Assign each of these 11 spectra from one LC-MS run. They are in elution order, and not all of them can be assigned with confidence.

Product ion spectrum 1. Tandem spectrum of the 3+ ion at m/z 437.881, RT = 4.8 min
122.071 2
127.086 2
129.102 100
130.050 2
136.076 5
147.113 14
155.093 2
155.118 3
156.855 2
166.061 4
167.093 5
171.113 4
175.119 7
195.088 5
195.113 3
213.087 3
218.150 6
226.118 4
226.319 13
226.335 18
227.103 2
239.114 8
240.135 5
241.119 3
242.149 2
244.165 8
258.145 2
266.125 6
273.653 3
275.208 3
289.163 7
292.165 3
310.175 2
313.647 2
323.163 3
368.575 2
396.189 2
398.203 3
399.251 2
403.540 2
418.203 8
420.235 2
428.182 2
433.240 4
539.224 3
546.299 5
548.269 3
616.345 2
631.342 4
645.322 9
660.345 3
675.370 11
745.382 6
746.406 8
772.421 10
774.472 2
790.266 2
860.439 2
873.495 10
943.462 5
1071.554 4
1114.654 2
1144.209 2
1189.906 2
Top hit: HQGESKPDSQAK
Estimated confidence: fairly confident, 90%
Competing matches: none in contention
Modifications: none; Species: Rattus norvegicus
Annotated peaks: 129.102 y1-H2O, 147.113 y1, 218.150 y2, 266.125 b2, 323.163 y6^2, 433.240 y4, 539.224 b5, 548.269 y5, 645.322 y6, 860.439 y8

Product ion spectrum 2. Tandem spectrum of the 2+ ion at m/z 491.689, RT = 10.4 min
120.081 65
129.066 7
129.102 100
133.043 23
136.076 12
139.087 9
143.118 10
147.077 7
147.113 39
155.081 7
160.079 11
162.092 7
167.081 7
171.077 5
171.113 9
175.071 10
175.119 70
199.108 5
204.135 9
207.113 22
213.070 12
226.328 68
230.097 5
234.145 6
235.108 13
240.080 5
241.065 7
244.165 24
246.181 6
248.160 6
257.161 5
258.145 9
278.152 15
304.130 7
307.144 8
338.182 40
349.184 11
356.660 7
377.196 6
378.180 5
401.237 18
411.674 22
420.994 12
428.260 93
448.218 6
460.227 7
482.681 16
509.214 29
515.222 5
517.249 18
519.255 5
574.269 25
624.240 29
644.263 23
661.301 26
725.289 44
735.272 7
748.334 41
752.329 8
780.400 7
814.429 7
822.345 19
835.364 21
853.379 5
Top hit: C(+57.02)PTDC(+57.02)SSR
Estimated confidence: confident, 99%
Competing matches: none in contention
Modifications: carbamidomethylation on C1 and carbamidomethylation on C5; Species: Rattus norvegicus
Annotated peaks: 133.043 a1, 175.119 y1, 230.097 a2, 240.080 b2-H2O, 349.184 y3, 411.674 y7^2, 482.681 precursor-H2O^2, 509.214 y4, 624.240 y5, 725.289 y6, 822.345 y7

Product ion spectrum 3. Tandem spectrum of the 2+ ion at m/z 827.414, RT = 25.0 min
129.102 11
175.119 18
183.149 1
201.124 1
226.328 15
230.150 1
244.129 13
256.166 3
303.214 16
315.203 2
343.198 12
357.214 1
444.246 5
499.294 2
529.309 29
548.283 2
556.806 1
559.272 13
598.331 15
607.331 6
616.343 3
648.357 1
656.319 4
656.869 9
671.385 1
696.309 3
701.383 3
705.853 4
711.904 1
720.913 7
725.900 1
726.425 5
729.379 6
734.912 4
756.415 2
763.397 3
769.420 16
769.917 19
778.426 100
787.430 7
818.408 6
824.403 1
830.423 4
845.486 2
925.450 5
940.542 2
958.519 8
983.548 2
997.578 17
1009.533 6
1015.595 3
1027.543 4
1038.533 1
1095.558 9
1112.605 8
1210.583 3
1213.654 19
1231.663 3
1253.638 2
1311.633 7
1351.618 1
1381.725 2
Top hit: KDIESYKSGSGVNNR
Estimated confidence: tentative, 55%
Competing matches: none in contention
Annotated peaks: 175.119 y1, 244.129 b2, 357.214 b3, 705.853 y13^2, 818.408 precursor-H2O^2

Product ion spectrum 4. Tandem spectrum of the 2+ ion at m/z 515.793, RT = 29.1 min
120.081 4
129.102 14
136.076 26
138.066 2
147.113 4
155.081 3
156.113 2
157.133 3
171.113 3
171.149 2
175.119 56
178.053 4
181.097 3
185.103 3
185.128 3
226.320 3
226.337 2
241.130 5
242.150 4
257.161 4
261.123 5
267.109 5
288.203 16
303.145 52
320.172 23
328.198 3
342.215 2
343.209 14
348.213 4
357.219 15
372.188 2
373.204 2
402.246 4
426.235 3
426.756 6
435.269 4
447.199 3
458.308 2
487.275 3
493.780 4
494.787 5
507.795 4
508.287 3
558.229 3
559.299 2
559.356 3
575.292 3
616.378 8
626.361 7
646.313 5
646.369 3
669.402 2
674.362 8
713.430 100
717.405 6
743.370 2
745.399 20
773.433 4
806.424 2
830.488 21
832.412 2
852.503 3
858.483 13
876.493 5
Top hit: TRFPGPVTR
Estimated confidence: fairly confident, 95%
Competing matches: none in contention
Modifications: none; Species: Rattus norvegicus
Annotated peaks: 120.081 Imm-F, 175.119 y1, 241.130 b2-NH3, 320.172 b6-NH3^2, 357.219 y3-H2O, 559.299 b5, 626.361 y6, 773.433 y7
Probably co-isolated: HEYQANGPEDLNR, charge 3, m/z 514.90; its peaks: 267.109 b2, 402.246 y3, 558.229 b4, 646.313 y5, 743.370 y6

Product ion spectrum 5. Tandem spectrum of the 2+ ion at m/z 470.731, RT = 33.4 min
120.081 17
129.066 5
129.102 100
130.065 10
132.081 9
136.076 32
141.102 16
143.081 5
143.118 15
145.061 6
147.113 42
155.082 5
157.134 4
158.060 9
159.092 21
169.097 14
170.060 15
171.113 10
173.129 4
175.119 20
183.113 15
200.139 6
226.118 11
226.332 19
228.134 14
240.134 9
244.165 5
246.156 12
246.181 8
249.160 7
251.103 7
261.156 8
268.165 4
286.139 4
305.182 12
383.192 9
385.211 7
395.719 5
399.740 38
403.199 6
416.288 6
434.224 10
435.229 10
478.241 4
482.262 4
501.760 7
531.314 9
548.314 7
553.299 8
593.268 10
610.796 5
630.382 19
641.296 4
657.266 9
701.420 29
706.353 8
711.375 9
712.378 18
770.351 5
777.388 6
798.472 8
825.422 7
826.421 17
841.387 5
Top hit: VAIDM(+15.99)GYR
Estimated confidence: fairly confident, 90%
Competing matches: none in contention
Modifications: oxidation on M5
Annotated peaks: 136.076 Imm-Y, 143.118 a2, 171.113 b2, 175.119 y1, 478.241 y4-CH4SO, 482.262 b5-CH4SO, 593.268 y5-CH4SO, 657.266 y5, 706.353 y6-CH4SO, 770.351 y6, 777.388 y7-CH4SO, 841.387 y7

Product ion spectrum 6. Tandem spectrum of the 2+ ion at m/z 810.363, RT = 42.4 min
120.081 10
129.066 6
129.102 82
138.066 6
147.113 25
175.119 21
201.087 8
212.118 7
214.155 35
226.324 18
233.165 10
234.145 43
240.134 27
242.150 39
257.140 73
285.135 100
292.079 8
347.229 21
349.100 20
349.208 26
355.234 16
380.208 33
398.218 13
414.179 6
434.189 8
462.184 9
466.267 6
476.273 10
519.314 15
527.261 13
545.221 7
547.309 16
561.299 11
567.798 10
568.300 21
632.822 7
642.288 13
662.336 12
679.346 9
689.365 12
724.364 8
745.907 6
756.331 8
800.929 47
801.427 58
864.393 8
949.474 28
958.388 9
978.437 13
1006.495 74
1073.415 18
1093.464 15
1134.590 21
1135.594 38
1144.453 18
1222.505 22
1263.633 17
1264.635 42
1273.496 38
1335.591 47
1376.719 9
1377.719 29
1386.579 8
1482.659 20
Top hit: HFLEDNSDDAELSK
Estimated confidence: confident, 99%
Competing matches: none in contention
Modifications: none; Species: Rattus norvegicus
Annotated peaks: 120.081 Imm-F, 129.102 y1-H2O, 147.113 y1, 201.087 internal-AE, 234.145 y2, 257.140 a2, 285.135 b2, 347.229 y3, 380.208 b3-H2O, 398.218 b3, 476.273 y4, 527.261 b4, 547.309 y5, 642.288 b5, 662.336 y6, 756.331 b6, 864.393 y8, 958.388 b8, 978.437 y9, 1073.415 b9, 1093.464 y10, 1144.453 b10, 1222.505 y11, 1273.496 b11, 1335.591 y12, 1386.579 b12, 1482.659 y13
Probably co-isolated: QLIEKGPQYGSLER, charge 2, m/z 809.43; its peaks: 175.119 y1, 242.150 b2, 355.234 b3, 561.299 y5, 724.364 y6, 949.474 y8, 1006.495 y9, 1134.590 y10, 1263.633 y11, 1376.719 y12

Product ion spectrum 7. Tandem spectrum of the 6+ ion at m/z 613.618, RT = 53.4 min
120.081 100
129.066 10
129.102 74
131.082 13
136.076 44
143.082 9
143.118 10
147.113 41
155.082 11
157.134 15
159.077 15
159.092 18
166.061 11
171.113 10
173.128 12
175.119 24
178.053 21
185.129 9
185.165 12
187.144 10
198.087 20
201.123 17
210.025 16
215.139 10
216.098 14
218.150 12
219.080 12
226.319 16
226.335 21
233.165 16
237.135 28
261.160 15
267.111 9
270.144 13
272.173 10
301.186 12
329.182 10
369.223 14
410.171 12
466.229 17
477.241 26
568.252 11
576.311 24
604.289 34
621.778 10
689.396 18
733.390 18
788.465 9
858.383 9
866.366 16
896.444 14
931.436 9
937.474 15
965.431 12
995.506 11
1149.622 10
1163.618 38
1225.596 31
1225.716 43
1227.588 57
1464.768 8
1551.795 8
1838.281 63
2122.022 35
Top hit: VHHEPQLSDKVHNDAQNFDYDHDAFLGAEEAK
Estimated confidence: tentative, 60%
Competing matches: none in contention
Annotated peaks: 120.081 Imm-F, 129.102 y1-H2O, 136.076 Imm-Y, 147.113 y1, 201.123 y2-NH3, 218.150 y2, 237.135 b2, 329.182 y3-H2O, 604.289 y6

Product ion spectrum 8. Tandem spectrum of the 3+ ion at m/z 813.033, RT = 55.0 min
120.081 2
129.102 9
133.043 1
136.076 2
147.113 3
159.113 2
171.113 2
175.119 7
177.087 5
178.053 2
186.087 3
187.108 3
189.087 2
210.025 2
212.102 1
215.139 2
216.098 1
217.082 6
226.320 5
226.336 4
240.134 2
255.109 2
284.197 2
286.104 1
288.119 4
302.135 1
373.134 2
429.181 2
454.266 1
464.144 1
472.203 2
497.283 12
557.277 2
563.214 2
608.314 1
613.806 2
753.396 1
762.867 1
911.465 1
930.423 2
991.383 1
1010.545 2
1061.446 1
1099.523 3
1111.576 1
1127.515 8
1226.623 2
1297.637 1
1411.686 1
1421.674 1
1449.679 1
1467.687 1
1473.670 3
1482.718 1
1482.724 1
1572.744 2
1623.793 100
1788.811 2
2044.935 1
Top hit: VSDC(+57.02)TPAMEKPVSAVTDANASEAS
Estimated confidence: fairly confident, 90%
Competing matches: none in contention
Modifications: carbamidomethylation on C4; Species: Rattus norvegicus
Annotated peaks: 133.043 Imm-C(cam), 159.113 a2, 177.087 y2, 187.108 b2, 288.119 y3-H2O, 302.135 b3, 563.214 b5, 930.423 b18^2, 991.383 b9, 1473.670 b14, 1572.744 b15, 1788.811 b17, 2044.935 b20

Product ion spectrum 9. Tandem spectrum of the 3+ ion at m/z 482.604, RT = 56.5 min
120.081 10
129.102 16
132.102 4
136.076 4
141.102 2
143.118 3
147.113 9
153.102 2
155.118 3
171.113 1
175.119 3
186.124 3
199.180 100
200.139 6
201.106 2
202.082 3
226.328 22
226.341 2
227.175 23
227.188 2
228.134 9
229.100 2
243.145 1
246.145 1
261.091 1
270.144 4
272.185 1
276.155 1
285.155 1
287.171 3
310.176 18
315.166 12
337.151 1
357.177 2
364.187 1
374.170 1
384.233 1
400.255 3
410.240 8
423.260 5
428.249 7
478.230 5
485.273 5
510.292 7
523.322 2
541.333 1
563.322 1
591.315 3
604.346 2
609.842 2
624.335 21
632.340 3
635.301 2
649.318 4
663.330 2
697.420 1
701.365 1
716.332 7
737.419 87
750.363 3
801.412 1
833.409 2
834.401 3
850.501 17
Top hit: NLGIGKITPFEEK
Estimated confidence: fairly confident, 90%
Competing matches: none in contention
Modifications: none
Annotated peaks: 120.081 Imm-F, 129.102 y1-H2O, 147.113 y1, 200.139 a2, 228.134 b2, 276.155 y2, 285.155 b3, 609.842 y11^2, 649.318 y5, 750.363 y6
Probably co-isolated: LIINSLYK, charge 2, m/z 482.30; its peaks: 227.175 b2, 310.176 y2, 423.260 y3, 510.292 y4, 541.333 b5, 624.335 y5, 737.419 y6, 850.501 y7

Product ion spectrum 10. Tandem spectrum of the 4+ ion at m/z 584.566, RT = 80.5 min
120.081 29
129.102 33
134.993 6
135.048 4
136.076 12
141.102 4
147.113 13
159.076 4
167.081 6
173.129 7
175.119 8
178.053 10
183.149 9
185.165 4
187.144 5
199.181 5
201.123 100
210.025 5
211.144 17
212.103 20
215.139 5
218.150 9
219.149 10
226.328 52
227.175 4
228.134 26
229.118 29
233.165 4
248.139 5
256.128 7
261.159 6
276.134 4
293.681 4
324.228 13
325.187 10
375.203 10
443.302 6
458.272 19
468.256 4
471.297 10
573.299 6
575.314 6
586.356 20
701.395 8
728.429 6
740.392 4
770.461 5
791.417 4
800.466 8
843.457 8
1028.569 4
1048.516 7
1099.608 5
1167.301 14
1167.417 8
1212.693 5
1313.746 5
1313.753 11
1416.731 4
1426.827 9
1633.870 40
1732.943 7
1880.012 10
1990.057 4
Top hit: DIVQFVPFRDFKDAAPSALAK
Estimated confidence: fairly confident, 90%
Competing matches: none in contention
Modifications: none; Species: Rattus norvegicus
Annotated peaks: 120.081 Imm-F, 129.102 y1-H2O, 147.113 y1, 201.123 a2, 218.150 y2, 229.118 b2, 256.128 internal-APS, 293.681 y6^2, 375.203 internal-VQF, 471.297 y5-H2O, 586.356 y6, 728.429 y8, 791.417 internal-PFRDFK, 843.457 y9, 1633.870 y15, 1732.943 y16, 1880.012 y17, 1990.057 y18-H2O

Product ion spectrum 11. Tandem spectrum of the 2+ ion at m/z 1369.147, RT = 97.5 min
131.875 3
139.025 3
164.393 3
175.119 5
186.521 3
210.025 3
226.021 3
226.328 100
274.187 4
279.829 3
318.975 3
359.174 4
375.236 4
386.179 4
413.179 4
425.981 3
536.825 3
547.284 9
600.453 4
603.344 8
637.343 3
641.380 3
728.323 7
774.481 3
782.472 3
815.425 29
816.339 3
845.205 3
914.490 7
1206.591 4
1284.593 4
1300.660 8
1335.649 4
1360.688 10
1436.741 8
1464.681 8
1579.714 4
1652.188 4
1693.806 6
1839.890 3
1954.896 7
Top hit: GLPSNNSLDFLDEEYEVPDLDVTR
Estimated confidence: fairly confident, 90%
Competing matches: none in contention
Modifications: none; Species: Rattus norvegicus
Annotated peaks: 175.119 y1, 375.236 y3, 413.179 internal-PSNN, 603.344 y5, 815.425 y7, 914.490 y8, 1206.591 y10, 1335.649 y11, 1464.681 y12, 1579.714 y13, 1839.890 y15, 1954.896 y16

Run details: Sample source (organism): Rattus norvegicus. The sample: strain: Brown Norway; material: visual cortex. For digestion, trypsin was used. Data were collected on Orbitrap Exploris 480.